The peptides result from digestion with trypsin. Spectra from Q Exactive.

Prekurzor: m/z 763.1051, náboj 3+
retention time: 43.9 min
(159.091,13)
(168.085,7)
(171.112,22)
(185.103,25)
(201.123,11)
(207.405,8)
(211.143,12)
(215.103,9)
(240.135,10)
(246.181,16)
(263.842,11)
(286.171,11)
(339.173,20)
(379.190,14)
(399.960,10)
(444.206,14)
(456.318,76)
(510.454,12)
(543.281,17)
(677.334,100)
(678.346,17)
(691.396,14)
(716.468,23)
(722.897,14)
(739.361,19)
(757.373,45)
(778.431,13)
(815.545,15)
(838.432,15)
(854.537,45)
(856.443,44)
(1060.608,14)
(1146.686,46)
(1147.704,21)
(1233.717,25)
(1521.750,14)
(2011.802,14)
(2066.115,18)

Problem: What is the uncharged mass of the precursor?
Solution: 2286.293 Da. Working: subtract the proton mass 1.00728 from the m/z, then multiply by 3.

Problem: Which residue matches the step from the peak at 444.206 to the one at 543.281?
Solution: The gap equals 99.075 and corresponds to valine (V), which has a residue mass of 99.068.

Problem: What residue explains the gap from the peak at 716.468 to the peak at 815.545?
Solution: Difference 99.077, in line with valine (V) (residue mass 99.068).

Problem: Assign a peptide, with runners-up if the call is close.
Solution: VASADVVDVVVSPSFVFLPLVK - firm, 99%

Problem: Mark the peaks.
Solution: y2 = 246.181, y4 = 456.318, y6 = 716.468, y7 = 815.545, y10 = 1146.686, y11 = 1233.717, b2 = 171.112, b5 = 444.206, b6 = 543.281, b8 = 757.373, b9 = 856.443, b3-H2O = 240.135, b8-H2O = 739.361, b9-H2O = 838.432, LP internal = 211.143, DV internal = 215.103

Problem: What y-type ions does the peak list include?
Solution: y2, y4, y6, y7, y10 and y11.

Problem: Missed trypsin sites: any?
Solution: No missed cleavages.

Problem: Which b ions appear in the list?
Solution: b2, b5, b6, b8 and b9.